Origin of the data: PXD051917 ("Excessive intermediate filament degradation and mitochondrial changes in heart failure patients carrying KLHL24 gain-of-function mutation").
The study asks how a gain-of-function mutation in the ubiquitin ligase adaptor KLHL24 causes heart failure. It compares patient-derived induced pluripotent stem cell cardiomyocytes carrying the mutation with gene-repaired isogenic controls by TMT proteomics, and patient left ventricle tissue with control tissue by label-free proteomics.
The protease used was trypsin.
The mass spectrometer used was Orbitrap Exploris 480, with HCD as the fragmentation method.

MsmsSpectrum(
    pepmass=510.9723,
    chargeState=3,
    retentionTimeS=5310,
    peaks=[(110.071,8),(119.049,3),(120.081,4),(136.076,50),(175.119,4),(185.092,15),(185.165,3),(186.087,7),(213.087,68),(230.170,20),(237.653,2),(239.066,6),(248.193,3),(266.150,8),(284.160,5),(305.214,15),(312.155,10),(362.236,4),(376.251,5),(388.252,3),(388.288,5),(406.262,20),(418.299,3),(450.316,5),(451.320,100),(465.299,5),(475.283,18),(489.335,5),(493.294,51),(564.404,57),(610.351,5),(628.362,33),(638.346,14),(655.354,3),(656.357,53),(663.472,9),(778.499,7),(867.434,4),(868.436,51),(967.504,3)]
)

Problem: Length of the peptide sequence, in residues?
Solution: Length: 8 residues.

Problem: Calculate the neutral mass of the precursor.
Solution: In daltons, 1529.895, from (m/z − 1.00728) × 3.

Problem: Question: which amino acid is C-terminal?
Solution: Lysine (K)

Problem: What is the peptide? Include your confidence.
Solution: [TMTpro]-TSYPDVLK[TMTpro]
How sure: 99%

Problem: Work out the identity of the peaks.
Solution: 136.076 (Imm-Y); 185.092 (internal PD-CO); 213.087 (internal PD); 305.214 (whole tag); 312.155 (internal PDV); 406.262 (b1); 451.320 (y1); 465.299 (a2); 475.283 (b2-H2O); 493.294 (b2); 564.404 (y2); 628.362 (a3); 638.346 (b3-H2O); 656.357 (b3); 663.472 (y3); 778.499 (y4); 868.436 (b5); 967.504 (b6)